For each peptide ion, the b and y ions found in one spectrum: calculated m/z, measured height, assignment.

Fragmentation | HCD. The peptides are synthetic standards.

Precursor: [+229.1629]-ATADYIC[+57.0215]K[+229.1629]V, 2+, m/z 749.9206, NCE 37
301.207	46 = b1
402.255	27 = b2
473.292	15 = b3
475.344	21 = y2
588.319	100 = b4
635.375	35 = y3
691.381	14 = b8++
748.459	16 = y4
751.382	48 = b5
864.466	28 = b6
911.522	30 = y5
1024.497	13 = b7
1026.549	16 = y6
1097.586	7 = y7
1198.634	13 = y8

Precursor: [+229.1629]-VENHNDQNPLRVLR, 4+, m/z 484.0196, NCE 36
175.119	43 = y1
272.190	2 = y4++
288.203	7 = y2
329.239	23 = b1
355.195	23 = b4++
377.258	20 = y6++
387.271	14 = y3
412.217	14 = b5++
434.280	11 = y7++
454.585	17 = y11+++
458.281	56 = b2
469.730	18 = b6++
492.599	2 = y12+++
498.309	84 = y8++
533.759	8 = b7++
535.613	1 = y13+++
555.823	51 = y9++
572.324	100 = b3
586.986	1 = b13+++
590.781	10 = b8++
612.844	94 = y10++
681.373	8 = y11++
709.383	6 = b4
753.509	2 = y6
802.916	2 = y13++
823.426	1 = b5

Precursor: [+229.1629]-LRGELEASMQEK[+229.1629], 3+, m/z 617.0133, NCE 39
250.181	8 = b2++
317.192	4 = y3++
343.213	45 = b4++
343.254	6 = b1
376.276	100 = y1
399.755	11 = b5++
464.277	100 = b6++
499.355	6 = b2
499.795	50 = b7++
505.318	96 = y2
543.311	74 = b8++
608.831	13 = b9++
633.377	75 = y3
672.861	18 = b10++
685.419	11 = b4
737.382	8 = b11++
764.417	30 = y4
798.503	8 = b5
851.449	21 = y5
922.487	12 = y6
927.546	32 = b6
998.583	9 = b7
1051.529	5 = y7
1085.615	16 = b8
1216.656	5 = b9

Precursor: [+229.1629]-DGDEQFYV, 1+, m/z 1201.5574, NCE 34
281.150	2 = y2
345.197	29 = b1
402.219	8 = b2
517.246	100 = b3
646.288	51 = b4
774.347	67 = b5
921.415	31 = b6
1084.479	10 = b7

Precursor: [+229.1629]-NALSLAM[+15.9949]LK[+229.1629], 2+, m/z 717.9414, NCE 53
344.213	100 = b1
376.276	19 = y1
415.250	67 = b2
489.360	7 = y2
528.334	30 = b3
615.366	28 = b4
728.450	6 = b5
799.488	4 = b6

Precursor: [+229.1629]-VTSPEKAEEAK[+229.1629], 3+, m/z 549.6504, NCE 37
224.160	2 = y2++
329.239	20 = b1
376.276	63 = y1
430.286	18 = b2
436.258	5 = b6++
447.313	83 = y2
452.769	19 = y6++
471.777	54 = b7++
517.318	93 = b3
536.298	15 = b8++
565.816	6 = y8++
576.355	72 = y3
600.819	4 = b9++
614.371	2 = b4
705.398	80 = y4
743.414	100 = b5
776.435	75 = y5
871.509	10 = b6
904.530	5 = y6

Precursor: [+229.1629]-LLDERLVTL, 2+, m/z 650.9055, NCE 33
132.102	2 = y1
233.150	14 = y2
343.254	14 = b1
428.758	15 = b5++
456.338	8 = b2
485.300	6 = b6++
534.834	17 = b7++
571.365	100 = b3
585.358	16 = b8++
601.403	8 = y5
700.408	6 = b4
730.446	75 = y6
845.473	5 = y7
958.557	9 = y8
1068.661	2 = b7